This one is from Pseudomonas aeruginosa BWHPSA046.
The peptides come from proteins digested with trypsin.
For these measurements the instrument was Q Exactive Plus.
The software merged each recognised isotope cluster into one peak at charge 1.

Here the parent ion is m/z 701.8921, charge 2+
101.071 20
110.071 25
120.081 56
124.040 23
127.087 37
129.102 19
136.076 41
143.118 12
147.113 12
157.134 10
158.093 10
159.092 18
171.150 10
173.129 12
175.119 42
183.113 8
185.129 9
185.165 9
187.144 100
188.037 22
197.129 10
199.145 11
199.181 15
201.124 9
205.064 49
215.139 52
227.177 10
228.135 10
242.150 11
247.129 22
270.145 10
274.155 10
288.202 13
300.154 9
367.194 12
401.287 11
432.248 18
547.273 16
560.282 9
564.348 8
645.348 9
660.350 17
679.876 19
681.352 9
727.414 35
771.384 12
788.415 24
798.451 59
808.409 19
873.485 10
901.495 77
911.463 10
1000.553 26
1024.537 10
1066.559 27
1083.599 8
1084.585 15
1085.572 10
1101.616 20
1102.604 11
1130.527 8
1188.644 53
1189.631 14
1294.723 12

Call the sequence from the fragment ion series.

The precursor sits at m/z 701.8921 with charge 2+, so the neutral mass is 1401.770 Da.

The y series goes from the C-terminus, and its starting value is water plus a proton (19.018):
y1 147.113: +128.095 = K
y 432.248: +285.135 = a gap that could be E + R, or V + W
y 547.273: +115.025 = D
y 660.350: +113.077 = L/I
y 788.415: +128.065 = Q
y 901.495: +113.080 = L/I
y 1000.553: +99.058 = V
y 1101.616: +101.063 = T
y 1188.644: +87.028 = S
Difference between MH+ and the last y ion: 214.13 = a gap that could be L/I + T

Together the steps give <gap 214.13>STVLQLD<gap 285.135>K, with each open stretch written as its mass. Leu and Ile weigh the same, so both are written L.

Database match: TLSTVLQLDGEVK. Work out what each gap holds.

Gap 214.13 -> TL (214.132)
Gap 285.135 -> GEV (285.132)
Total: 1401.772 Da calculated, 1401.770 Da from the precursor.

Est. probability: 99%
Annotation: 187.14 is a2, 901.50 is y8, 1188.64 is y11, 215.14 is b2, 1000.55 is y9, 788.42 is y7, 1101.62 is y10, 101.07 is Imm-Q, 129.10 is y1-H2O, 432.25 is y4, 660.35 is y6, 547.27 is y5, 1084.59 is y10-NH3, 147.11 is y1, 771.38 is y7-NH3, 197.13 is b2-H2O, 1083.60 is y10-H2O